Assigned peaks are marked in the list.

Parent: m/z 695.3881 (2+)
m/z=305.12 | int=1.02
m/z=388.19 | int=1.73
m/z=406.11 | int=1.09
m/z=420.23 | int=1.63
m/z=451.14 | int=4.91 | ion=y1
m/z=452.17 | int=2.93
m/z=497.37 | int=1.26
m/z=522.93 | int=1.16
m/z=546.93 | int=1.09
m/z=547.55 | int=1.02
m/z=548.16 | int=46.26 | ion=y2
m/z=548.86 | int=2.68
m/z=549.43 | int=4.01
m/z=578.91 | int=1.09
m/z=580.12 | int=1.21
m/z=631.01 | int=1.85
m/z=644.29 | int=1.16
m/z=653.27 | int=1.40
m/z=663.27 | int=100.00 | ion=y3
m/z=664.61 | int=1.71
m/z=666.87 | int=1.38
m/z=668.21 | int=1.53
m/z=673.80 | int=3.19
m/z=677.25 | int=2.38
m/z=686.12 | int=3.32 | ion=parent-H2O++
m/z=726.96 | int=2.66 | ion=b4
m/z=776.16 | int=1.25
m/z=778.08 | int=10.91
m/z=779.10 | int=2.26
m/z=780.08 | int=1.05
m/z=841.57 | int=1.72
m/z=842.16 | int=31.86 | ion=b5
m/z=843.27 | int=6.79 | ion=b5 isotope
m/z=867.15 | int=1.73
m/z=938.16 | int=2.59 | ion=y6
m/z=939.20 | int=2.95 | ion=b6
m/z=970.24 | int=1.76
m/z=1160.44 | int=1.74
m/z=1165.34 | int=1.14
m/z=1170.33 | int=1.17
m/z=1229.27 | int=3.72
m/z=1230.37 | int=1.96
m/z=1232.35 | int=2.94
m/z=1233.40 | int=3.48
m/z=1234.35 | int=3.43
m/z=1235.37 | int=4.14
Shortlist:
1) [TMTpro]-M[Oxidation]AGFDPK[TMTpro]: high, 99%
Modifications: a TMTpro tag on the N-terminus, oxidation on M1 and a TMTpro tag on K7
Elemental formula: C50[13C]14H102N10[15N]4O17S
Mass error: -0.2 ppm
Explained intensity: 71%
Observed mass: 1388.762 Da
Order not fixed by the main ion series: A2-F4

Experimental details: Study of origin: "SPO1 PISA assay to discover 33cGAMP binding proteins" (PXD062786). Organism: Bacillus phage SPO1. Recorded for this sample: material: phage-infected cell lysate; extract: soluble protein after heat treatment (PISA); multiplexed conditions: buffer control, 3′3′-cGAMP 200 µM, 3′3′-cGG 200 µM; heat gradient 48–58 °C. The digesting enzyme was trypsin. Instrument: Orbitrap Eclipse, CID. MS2 resolution: low (0.5 m/z tolerance).